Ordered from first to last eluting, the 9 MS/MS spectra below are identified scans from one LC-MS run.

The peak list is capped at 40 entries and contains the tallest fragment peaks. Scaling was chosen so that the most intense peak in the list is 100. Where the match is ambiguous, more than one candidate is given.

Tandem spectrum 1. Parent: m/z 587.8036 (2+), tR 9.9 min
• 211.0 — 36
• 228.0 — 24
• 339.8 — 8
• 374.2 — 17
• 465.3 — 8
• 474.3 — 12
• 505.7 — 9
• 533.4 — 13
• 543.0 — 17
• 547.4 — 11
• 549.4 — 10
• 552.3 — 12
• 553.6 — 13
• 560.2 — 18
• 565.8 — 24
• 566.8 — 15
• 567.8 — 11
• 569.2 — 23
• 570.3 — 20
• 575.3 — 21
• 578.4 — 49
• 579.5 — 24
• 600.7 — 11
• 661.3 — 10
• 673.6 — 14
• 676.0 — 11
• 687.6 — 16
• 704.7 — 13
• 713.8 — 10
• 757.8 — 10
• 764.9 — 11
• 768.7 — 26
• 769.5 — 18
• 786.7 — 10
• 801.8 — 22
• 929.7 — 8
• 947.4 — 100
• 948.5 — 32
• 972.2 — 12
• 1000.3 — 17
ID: ARPYSPEQAR
Probability: 99%
Modifications: none | Protein match: Extracellular solute-binding protein family 5 (Amuc_1853, B2UN56) | Order not fixed by the main ion series: P3-S5, P6-E7, Q8-A9
Peak labels:
* 374.2 = y3
* 947.4 = y8
* 474.3 = y8++
* 552.3 = y9++
* 228.0 = b2
* 575.3 = b5
* 1000.3 = b9
* 211.0 = b2-NH3
* 465.3 = b8++ or y8-H2O++
* 578.4 = p-H2O++
* 948.5 = y8 isotope

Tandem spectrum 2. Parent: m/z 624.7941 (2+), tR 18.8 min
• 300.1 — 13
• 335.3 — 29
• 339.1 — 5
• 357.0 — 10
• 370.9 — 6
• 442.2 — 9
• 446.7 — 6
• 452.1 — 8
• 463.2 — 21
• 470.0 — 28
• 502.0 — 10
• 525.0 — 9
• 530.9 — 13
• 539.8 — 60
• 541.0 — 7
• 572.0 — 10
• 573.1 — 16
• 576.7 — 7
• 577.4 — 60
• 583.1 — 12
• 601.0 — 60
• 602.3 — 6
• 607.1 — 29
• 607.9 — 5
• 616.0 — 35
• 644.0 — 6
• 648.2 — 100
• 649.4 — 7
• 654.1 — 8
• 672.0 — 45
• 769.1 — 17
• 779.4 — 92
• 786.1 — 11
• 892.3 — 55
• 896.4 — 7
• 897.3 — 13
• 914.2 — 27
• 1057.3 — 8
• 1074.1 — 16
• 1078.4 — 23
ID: AVGELMANQC(+57.02)R
Probability: 99%
Modifications: carbamidomethylation on C10 | Protein match: DNA-directed RNA polymerase subunit beta (rpoB, B2UQY2) | Order not fixed by the main ion series: A1-V2, G3-E4
Peak labels:
* 335.3 = y2
* 463.2 = y3
* 577.4 = y4
* 648.2 = y5
* 779.4 = y6
* 892.3 = y7
* 446.7 = y7++
* 1078.4 = y9
* 539.8 = y9++
* 357.0 = b4
* 470.0 = b5
* 601.0 = b6
* 672.0 = b7
* 786.1 = b8
* 914.2 = b9
* 1074.1 = b10
* 339.1 = b4-H2O
* 452.1 = b5-H2O
* 583.1 = b6-H2O
* 654.1 = b7-H2O
* 896.4 = b9-H2O
* 897.3 = b9-NH3
* 1057.3 = b10-NH3
* 442.2 = a5
* 616.0 = p-H2O++
* 649.4 = y5 isotope

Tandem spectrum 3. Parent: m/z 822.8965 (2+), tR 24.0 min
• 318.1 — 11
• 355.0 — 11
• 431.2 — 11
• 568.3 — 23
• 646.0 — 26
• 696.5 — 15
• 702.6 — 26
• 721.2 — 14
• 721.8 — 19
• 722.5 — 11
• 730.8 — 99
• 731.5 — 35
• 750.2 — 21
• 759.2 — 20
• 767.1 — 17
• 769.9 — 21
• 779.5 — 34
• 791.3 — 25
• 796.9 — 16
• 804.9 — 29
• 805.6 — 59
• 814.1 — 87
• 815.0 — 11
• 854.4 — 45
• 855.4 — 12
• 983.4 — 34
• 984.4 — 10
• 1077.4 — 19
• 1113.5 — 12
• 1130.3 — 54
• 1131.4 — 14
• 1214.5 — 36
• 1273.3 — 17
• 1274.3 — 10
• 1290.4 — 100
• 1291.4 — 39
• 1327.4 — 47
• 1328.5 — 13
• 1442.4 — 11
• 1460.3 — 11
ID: SPGIC(+57.02)FESAQHLNGK
Probability: 99%
Modifications: carbamidomethylation on C5 | Protein match: DNA-directed RNA polymerase subunit beta (rpoB, B2UQY2) | Order not fixed by the main ion series: G14-K15
Peak labels:
* 318.1 = y3
* 431.2 = y4
* 568.3 = y5
* 696.5 = y6
* 767.1 = y7
* 854.4 = y8
* 983.4 = y9
* 1130.3 = y10
* 1290.4 = y11
* 646.0 = y11++
* 702.6 = y12++
* 730.8 = y13++
* 779.5 = y14++
* 355.0 = b4
* 791.3 = b7
* 1077.4 = b10
* 1214.5 = b11
* 1327.4 = b12
* 721.2 = b13++
* 1113.5 = y10-NH3
* 750.2 = y7-NH3 or b14++
* 814.1 = p-H2O++
* 855.4 = y8 isotope
* 984.4 = y9 isotope
* 1131.4 = y10 isotope
* 1291.4 = y11 isotope
* 1328.5 = b12 isotope

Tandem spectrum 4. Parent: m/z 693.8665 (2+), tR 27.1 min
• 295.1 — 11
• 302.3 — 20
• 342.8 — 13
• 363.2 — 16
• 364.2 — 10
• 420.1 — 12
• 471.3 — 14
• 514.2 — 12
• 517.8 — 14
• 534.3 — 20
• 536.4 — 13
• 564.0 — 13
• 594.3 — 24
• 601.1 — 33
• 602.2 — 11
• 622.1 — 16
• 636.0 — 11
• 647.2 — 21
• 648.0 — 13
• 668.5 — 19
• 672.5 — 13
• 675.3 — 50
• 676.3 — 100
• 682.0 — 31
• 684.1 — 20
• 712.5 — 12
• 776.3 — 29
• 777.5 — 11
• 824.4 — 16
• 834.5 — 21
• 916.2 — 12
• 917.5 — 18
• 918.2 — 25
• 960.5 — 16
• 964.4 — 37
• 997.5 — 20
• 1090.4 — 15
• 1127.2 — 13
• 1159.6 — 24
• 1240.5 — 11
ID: LGGYGYTTGASVLK
Probability: 90%
Modifications: none | Protein match: Outer membrane autotransporter barrel domain protein (Amuc_1537, B2ULH1) | Order not fixed by the main ion series: L1-G3, Y4-Y6, T8-L13
Peak labels:
* 675.3 = y7
* 776.3 = y8
* 1159.6 = y11
* 1240.5 = b13
* 363.2 = a4
* 420.1 = a5
* 777.5 = y8 isotope

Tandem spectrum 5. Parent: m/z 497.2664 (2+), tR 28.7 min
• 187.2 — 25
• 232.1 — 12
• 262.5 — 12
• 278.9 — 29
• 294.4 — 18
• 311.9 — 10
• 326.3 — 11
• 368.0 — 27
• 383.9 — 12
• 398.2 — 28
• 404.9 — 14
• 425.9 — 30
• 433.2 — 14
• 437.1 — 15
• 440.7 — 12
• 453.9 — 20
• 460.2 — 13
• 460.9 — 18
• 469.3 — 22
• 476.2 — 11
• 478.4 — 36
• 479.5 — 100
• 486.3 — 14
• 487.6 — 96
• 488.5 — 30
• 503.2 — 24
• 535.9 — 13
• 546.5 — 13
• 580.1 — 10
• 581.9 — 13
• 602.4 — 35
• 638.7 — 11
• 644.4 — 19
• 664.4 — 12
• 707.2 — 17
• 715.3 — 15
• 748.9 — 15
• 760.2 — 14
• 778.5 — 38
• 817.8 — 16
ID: YDLVGDIAK
Probability: 90%
Modifications: none | Protein match: Type III restriction protein res subunit (Amuc_1522, B2ULF6) | Order not fixed by the main ion series: Y1-D2, G5-K9
Peak labels:
* 503.2 = y5
* 602.4 = y6
* 715.3 = y7
* 278.9 = b2

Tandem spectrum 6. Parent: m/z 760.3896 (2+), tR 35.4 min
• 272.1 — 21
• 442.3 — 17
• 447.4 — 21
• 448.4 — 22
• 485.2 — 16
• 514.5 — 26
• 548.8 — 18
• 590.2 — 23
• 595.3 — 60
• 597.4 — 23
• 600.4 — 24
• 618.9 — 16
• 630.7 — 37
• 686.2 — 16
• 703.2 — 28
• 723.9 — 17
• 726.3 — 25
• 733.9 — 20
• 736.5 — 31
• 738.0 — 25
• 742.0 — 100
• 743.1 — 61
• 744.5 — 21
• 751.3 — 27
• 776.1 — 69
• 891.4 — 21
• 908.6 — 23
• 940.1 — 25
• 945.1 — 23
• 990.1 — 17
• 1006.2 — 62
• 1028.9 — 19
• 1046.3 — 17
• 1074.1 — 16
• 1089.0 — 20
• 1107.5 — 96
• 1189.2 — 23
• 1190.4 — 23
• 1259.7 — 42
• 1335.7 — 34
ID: IADITDDTLNGMIK
Probability: 90%
Modifications: none | Protein match: Pyruvate flavodoxin/ferredoxin oxidoreductase domain protein (Amuc_0799, B2UQ98) | Order not fixed by the main ion series: I1-A2, D3-I4, T8-N10, G11-K14
Peak labels:
* 448.4 = y4
* 776.1 = y7
* 891.4 = y8
* 1006.2 = y9
* 1107.5 = y10
* 1335.7 = y12
* 514.5 = b5
* 744.5 = b7
* 726.3 = b7-H2O
* 272.1 = a3
* 751.3 = p-H2O++

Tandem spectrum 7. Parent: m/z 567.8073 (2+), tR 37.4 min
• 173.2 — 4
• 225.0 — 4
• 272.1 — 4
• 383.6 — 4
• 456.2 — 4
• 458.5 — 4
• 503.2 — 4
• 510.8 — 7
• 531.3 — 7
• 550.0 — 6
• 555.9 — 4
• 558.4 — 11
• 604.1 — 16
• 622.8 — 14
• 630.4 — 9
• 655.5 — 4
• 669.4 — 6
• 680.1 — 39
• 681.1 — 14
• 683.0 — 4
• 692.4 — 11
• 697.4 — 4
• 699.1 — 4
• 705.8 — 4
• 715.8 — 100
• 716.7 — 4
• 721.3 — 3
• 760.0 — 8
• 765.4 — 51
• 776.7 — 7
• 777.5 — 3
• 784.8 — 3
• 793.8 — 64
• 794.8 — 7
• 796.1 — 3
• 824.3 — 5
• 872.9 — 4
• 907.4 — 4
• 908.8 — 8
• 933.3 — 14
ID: DLEFVGVEVK
Probability: 90%
Modifications: none | Protein match: Glycoside hydrolase family 31 (Amuc_1008, B2UQU9) | Order not fixed by the main ion series: D1-F4, G6-K10
Peak labels:
* 531.3 = y5
* 630.4 = y6
* 604.1 = b5
* 456.2 = y4-H2O
* 558.4 = p-H2O++

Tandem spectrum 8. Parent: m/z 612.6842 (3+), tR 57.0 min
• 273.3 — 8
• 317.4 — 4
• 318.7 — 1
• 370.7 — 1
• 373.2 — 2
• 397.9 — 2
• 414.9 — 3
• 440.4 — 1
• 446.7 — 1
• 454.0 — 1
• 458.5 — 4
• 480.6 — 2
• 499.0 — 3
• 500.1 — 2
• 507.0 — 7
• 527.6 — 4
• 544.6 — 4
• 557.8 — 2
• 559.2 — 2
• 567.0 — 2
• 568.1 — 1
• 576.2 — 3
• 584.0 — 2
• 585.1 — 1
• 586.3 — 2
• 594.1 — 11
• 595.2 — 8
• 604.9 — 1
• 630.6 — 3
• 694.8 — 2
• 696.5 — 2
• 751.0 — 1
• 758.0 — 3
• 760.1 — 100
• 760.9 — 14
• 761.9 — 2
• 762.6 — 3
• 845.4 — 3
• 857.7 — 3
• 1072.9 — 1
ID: FGIPAVELVLTNLHAGGK
Probability: 90%
Modifications: none | Protein match: DNA gyrase subunit B (gyrB, B2URM5) | Order not fixed by the main ion series: F1-I3, P4-K18
Peak labels:
* 760.1 = y15++

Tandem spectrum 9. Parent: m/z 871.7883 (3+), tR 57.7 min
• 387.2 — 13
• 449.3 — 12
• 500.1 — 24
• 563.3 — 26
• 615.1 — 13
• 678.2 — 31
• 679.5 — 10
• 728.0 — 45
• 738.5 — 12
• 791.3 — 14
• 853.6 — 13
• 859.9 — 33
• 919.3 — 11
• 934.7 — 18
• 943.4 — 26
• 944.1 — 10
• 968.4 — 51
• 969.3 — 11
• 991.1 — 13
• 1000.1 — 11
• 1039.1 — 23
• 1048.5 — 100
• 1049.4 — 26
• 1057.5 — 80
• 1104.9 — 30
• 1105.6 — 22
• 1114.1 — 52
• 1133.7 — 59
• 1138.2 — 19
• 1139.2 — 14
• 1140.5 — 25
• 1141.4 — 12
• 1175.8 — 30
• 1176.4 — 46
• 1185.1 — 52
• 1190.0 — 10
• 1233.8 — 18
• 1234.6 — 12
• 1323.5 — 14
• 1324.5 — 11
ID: MLAAIDLPTLVADLQEQLDNTNSK
Probability: 99%
Modifications: none | Protein match: DNA-directed RNA polymerase subunit beta' (rpoC, B2UQY1) | Order not fixed by the main ion series: M1-L2, P8-V11, A12-L14, N22-K24
Peak labels:
* 449.3 = y4
* 563.3 = y5
* 678.2 = y6
* 791.3 = y7
* 919.3 = y8
* 1048.5 = y9
* 1176.4 = y10
* 738.5 = y13++
* 943.4 = y17++
* 1000.1 = y18++
* 1057.5 = y19++
* 1114.1 = y20++
* 1185.1 = y22++
* 387.2 = b4
* 500.1 = b5
* 615.1 = b6
* 968.4 = b18++
* 1133.7 = b21++
* 991.1 = y18-H2O++
* 1104.9 = y20-H2O++
* 1140.5 = y21-H2O++
* 1049.4 = y9 isotope

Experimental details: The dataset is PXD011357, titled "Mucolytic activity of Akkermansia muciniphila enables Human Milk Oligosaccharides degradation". Sample organism: Akkermansia muciniphila ATCC BAA-835. Protein digestion was performed with trypsin. The measurements used LTQ Orbitrap as the mass spectrometer and CID for fragmentation. Fragment m/z values are accurate only to about 0.5.